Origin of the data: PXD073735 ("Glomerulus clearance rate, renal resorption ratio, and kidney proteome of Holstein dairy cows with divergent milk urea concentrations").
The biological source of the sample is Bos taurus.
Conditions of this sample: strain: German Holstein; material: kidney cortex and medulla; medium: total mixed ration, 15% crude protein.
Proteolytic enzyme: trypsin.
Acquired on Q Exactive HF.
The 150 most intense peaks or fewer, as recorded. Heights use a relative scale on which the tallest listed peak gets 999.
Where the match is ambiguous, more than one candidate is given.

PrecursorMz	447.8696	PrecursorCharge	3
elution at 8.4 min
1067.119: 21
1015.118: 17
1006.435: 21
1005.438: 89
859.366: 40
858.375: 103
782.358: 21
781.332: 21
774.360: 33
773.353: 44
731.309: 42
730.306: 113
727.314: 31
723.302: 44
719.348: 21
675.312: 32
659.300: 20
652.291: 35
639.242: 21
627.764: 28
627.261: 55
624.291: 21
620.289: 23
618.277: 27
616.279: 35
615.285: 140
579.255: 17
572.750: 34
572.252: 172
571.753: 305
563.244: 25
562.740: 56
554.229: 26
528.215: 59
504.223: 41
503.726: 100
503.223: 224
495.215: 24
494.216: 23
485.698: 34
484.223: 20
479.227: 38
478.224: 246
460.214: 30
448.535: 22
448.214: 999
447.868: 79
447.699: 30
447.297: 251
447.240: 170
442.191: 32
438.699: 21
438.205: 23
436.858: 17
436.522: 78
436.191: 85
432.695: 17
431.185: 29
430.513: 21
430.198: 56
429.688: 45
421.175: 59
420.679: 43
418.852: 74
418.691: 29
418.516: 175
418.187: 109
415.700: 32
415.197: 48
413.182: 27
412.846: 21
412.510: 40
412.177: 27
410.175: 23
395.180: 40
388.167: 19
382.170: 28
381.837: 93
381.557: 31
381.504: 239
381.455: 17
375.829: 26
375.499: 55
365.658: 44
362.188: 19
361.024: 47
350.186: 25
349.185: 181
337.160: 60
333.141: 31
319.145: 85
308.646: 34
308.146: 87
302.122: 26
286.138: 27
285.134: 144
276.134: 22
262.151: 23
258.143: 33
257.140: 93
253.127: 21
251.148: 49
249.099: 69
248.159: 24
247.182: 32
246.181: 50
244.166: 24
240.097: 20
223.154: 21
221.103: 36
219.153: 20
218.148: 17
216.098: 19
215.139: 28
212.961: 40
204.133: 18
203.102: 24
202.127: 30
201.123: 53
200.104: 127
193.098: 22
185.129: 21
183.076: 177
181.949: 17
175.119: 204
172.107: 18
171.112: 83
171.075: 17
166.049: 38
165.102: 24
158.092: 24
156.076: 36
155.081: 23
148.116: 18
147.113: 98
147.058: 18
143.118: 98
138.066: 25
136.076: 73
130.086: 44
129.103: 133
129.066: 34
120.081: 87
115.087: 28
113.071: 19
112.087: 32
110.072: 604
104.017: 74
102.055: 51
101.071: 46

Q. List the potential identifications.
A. AQHFQDHESSR
Est. probability: 99%

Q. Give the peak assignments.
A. 175.119 y1+ +R, 262.151 y2+ +S, 349.185 y3+ +S, 478.224 y4+ +E, 615.285 y5+ +H, 308.146 y5++, 730.306 y6+ +D, 365.658 y6++, 858.375 y7+ +Q, 429.688 y7++, 1005.438 y8+ +F, 503.223 y8++, 571.753 y9++ +H, 381.504 y9+++, 200.104 b2+ +AQ, 337.160 b3+ +H, 484.223 b4+ +F, 727.314 b6+ +QD, 432.695 b7++ +H, 158.092 y1-NH3+, 460.214 y4-H2O+, 420.679 y7-H2O++, 421.175 y7-NH3++, 494.216 y8-H2O++, 562.740 y9-H2O++, 627.261 y10-NH3++, 183.076 b2-NH3+, 172.107 a2+, 442.191 parent-NH3+++, 447.868 parent+++, 257.140 int. HF-CO, 276.134 int. FQ, 285.134 int. HF, 101.071 Imm-Q, 102.055 Imm-E, 110.072 Imm-H, 112.087 Imm-R-NH3, 120.081 Imm-F, 258.143 int. HF-CO isotope, 286.138 int. HF isotope, 308.646 y5++ isotope, 350.186 y3+ isotope, 381.837 y9+++ isotope, 382.170 y9+++ 2nd isotope, 479.227 y4+ isotope, 503.726 y8++ isotope, 504.223 y8++ 2nd isotope, 563.244 y9-H2O++ isotope, 572.252 y9++ isotope, 572.750 y9++ 2nd isotope, 627.764 y10-NH3++ isotope, 731.309 y6+ isotope, 1006.435 y8+ isotope